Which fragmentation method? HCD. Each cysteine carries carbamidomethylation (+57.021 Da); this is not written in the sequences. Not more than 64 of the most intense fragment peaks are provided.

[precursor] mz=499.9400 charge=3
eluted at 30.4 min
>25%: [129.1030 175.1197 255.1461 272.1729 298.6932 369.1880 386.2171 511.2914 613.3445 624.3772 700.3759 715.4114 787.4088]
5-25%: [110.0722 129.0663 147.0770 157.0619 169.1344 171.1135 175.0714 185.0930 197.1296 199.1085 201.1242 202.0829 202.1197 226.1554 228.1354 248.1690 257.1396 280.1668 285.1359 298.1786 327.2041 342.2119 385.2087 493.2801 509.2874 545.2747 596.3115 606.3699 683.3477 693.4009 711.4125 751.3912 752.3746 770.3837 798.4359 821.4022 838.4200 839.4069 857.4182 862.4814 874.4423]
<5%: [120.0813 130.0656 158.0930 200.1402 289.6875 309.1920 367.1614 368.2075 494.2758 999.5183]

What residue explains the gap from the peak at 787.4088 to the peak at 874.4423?
Spacing 87.0335 -> serine (S), residue mass 87.0320.

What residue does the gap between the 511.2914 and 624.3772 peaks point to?
Subtraction gives 113.0858, which matches the residue mass of leucine or isoleucine (L/I) (113.0841).

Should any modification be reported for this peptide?
No, none to report.

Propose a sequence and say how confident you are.
1. TPKPSISSSNLNPR	confident

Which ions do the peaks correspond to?
147.0770 = internal SS-CO, 157.0619 = internal SS-H2O, 158.0930 = y1-NH3, 171.1135 = a2, 175.0714 = internal SS, 175.1197 = y1, 185.0930 = internal PS, 199.1085 = b2, 200.1402 = internal NL-CO, 201.1242 = internal SI, 202.0829 = internal SN, 226.1554 = internal PK, 228.1354 = internal NL, 255.1461 = y2-NH3, 272.1729 = y2, 280.1668 = internal PSI-H2O, 298.1786 = internal PSI, 309.1920 = b3-H2O, 327.2041 = b3, 368.2075 = y3-H2O, 369.1880 = y3-NH3, 385.2087 = internal PSIS, 386.2171 = y3, 493.2801 = b5-H2O, 511.2914 = b5, 596.3115 = y5-NH3, 606.3699 = b6-H2O, 613.3445 = y5, 624.3772 = b6, 683.3477 = y6-NH3, 693.4009 = b7-H2O, 700.3759 = y6, 711.4125 = b7, 770.3837 = y7-NH3, 787.4088 = y7, 798.4359 = b8, 857.4182 = y8-NH3, 874.4423 = y8, 999.5183 = b10

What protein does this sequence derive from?
Pregnancy-specific beta-1-glycoprotein 11 (PSG11, Q9UQ72), residues 146 to 159 (other genes whose proteins hold it: 4).

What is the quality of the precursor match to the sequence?
The expected m/z is 499.9388, making the error +2.3 ppm.

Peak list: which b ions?
b2, b3, b5, b6, b7, b8 and b10.